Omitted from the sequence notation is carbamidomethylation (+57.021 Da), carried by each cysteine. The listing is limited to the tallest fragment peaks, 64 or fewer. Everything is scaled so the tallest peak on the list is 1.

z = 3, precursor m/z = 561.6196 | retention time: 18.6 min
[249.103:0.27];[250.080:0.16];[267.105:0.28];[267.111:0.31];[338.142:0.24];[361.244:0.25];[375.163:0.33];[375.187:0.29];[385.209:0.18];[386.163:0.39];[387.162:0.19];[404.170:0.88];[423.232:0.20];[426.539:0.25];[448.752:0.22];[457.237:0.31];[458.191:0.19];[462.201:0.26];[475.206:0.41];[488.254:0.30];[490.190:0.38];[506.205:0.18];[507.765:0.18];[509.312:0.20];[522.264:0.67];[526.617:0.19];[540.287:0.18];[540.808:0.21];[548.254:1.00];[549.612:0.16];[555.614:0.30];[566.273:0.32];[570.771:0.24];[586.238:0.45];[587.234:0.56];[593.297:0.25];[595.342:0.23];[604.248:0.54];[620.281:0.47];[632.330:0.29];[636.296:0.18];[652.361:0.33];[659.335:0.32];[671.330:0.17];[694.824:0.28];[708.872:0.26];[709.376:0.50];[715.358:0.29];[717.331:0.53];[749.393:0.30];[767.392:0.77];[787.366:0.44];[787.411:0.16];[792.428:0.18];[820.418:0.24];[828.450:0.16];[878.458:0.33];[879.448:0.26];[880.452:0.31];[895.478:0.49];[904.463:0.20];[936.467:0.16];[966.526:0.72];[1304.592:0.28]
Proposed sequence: EHHAEIAKDGSFTIK
Probability: 0.99
Formula: C74H115N21O24 | Calculated monoisotopic mass: 1681.8424 Da | Cleavages seen: 10 of 14 | Protein match: Uronate isomerase (uxaC, Q8XAI7) | Neutral mass: 1681.837 Da | Specificity: one end was not made by the enzyme
Annotation:
361.244,y3 +TIK
595.342,y5 +SF
652.361,y6 +G
767.392,y7 +D
895.478,y8 +K
966.526,y9 +A
708.872,y13^2
267.111,b2 +EH
404.170,b3 +H
475.206,b4 +A
604.248,b5 +E
717.331,b6 +I
749.393,y7-H2O
878.458,y8-NH3
249.103,b2-H2O
386.163,b3-H2O
586.238,b5-H2O
1304.592,b12-H2O
555.614,p-H2O^3
385.209,int AEIA

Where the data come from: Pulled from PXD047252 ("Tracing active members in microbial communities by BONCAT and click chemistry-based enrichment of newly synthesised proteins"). The study covers Saccharomyces cerevisiae and Escherichia coli str. K-12 substr. W3110. Sample details: extract: newly synthesised protein eluate (amino acid-blocked streptavidin beads). The enzyme used for digestion was trypsin. The measurements were made on Bruker Daltonics timsTOF series.